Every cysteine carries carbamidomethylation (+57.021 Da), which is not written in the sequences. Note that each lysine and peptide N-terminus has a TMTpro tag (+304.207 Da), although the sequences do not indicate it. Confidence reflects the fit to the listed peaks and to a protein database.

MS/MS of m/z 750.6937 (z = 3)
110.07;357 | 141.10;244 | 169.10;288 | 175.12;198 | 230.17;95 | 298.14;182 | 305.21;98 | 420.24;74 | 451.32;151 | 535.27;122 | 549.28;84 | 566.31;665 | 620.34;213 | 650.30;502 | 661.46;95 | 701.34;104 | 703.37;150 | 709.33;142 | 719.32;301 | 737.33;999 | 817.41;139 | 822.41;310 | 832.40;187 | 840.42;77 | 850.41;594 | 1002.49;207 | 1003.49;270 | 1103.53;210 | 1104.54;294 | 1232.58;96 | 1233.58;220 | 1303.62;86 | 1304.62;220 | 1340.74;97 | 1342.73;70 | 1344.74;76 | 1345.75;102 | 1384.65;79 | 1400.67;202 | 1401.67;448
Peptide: DDDSLPAETGQNHPFFR (secure)
Modifications: only the fixed ones | Formula: C92[13C]7H145N25[15N]2O33 | Precursor error: -3.6 ppm | Bonds covered: 13 of 16 | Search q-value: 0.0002 | Protein's organism: Homo sapiens | Measured neutral mass: 2249.059 Da | Residues whose order the peaks leave open: G10-Q11, P14-F16
Assignments: 175.12 -> y1, 566.31 -> y4, 703.37 -> y5, 817.41 -> y6, 1002.49 -> y8, 1103.53 -> y9, 1232.58 -> y10, 1303.62 -> y11, 1400.67 -> y12, 420.24 -> b1, 535.27 -> b2, 650.30 -> b3, 737.33 -> b4, 850.41 -> b5, 549.28 -> y4-NH3, 719.32 -> b4-H2O, 832.40 -> b5-H2O, 709.33 -> a4, 822.41 -> a5, 141.10 -> int(PA-CO), 169.10 -> int(PA), 298.14 -> int(PAE), 110.07 -> H immonium, 305.21 -> intact tag

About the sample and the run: The specimen is from Homo sapiens. Sample details: material: cells. Enzymatic digestion was performed using trypsin. Precursor fragmentation: HCD.